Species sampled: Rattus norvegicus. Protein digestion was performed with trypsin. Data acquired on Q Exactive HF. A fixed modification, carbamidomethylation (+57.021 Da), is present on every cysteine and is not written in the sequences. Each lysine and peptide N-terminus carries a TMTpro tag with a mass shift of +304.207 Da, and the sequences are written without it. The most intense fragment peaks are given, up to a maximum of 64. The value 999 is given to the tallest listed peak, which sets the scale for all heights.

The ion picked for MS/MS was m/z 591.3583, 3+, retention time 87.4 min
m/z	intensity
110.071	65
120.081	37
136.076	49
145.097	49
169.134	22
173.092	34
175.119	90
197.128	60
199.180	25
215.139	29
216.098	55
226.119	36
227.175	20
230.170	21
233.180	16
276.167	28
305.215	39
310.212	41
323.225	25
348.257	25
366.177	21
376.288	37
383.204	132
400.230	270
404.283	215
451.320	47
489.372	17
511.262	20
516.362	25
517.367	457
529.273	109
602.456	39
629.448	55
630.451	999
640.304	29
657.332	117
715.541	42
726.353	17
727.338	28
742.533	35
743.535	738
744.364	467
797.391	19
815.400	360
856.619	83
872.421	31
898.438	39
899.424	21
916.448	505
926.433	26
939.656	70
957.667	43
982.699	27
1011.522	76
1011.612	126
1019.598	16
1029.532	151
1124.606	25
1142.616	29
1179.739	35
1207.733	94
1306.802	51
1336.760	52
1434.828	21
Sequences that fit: {"VILLLTASQEPQR": 0.99}
Formula: C73[13C]7H139N19[15N]2O23; Precursor error: +0.1 ppm; Explained intensity: 85%; Bonds covered: 11 of 12; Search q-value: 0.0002; Residues whose order the peaks leave open: P11-Q12
Annotation:
y1	175.119
y3	400.230
y4	529.273
y5	657.332
y6	744.364
y7	815.400
y8	916.448
y9	1029.532
y10	1142.616
b1	404.283
b2	517.367
b3	630.451
b4	743.535
b5	856.619
b6	957.667
y3-NH3	383.204
y4-H2O	511.262
y5-NH3	640.304
y6-H2O	726.353
y6-NH3	727.338
y7-H2O	797.391
y8-H2O	898.438
y8-NH3	899.424
y9-H2O	1011.522
y10-H2O	1124.606
b6-H2O	939.656
a1	376.288
a2	489.372
a3	602.456
a4	715.541
internal TA-CO	145.097
internal TA	173.092
internal LT-H2O	197.128
internal IL-CO	199.180
internal LT	215.139
internal SQ	216.098
internal PQ	226.119
internal IL	227.175
intact tag	305.215